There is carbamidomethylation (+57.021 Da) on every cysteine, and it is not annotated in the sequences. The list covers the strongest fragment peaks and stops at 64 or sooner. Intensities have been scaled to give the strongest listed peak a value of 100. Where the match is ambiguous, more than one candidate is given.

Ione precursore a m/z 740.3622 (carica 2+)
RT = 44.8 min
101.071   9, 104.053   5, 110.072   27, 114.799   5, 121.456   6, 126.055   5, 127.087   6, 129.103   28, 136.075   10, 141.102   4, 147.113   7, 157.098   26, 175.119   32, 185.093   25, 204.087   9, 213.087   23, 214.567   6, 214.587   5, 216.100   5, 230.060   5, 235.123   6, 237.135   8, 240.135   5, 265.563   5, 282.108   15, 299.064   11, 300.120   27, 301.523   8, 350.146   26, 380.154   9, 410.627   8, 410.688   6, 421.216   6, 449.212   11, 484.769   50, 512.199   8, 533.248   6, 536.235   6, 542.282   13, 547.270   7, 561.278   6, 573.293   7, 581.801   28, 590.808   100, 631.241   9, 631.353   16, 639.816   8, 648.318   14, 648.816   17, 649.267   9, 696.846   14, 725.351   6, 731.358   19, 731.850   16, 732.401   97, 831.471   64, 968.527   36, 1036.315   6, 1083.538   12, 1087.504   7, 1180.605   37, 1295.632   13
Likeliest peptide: SPDPDHVTNTQLR
Confidence: secure
Next best: none in contention
Modified residues: none; Calculated monoisotopic mass: 1478.7114 Da; Explained intensity: 75%; Cleavages seen: 9 of 12; From protein: Maestro heat-like repeat-containing protein family member 1 (DPMN_177843, A0A9D4IM11); Position in protein: 461-473; Stretches of unproven order: N9-L12
Marked peaks: y1 = 175.119; y5 = 631.353; y6 = 732.401; y7 = 831.471; y8 = 968.527; y8(2+) = 484.769; y9(2+) = 542.282; y10 = 1180.605; y10(2+) = 590.808; y11 = 1295.632; y11(2+) = 648.318; y12(2+) = 696.846; b2 = 185.093; b3 = 300.120; b5 = 512.199; y10-H2O(2+) = 581.801; b3-H2O = 282.108; a2 = 157.098; parent-H2O(2+) = 731.358; parent-NH3(2+) = 731.850; internal PD = 213.087; internal TN = 216.100; internal HV = 237.135; internal PDH = 350.146; internal PDHV = 449.212; Imm-Q = 101.071; Imm-H = 110.072; y11(2+)+i = 648.816

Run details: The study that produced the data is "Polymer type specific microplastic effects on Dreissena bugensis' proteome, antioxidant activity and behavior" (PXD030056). The sample comes from Dreissena rostriformis bugensis. Conditions of this sample: material: digestive gland. Enzymatic digestion was performed using trypsin. Data were collected on Q Exactive HF-X.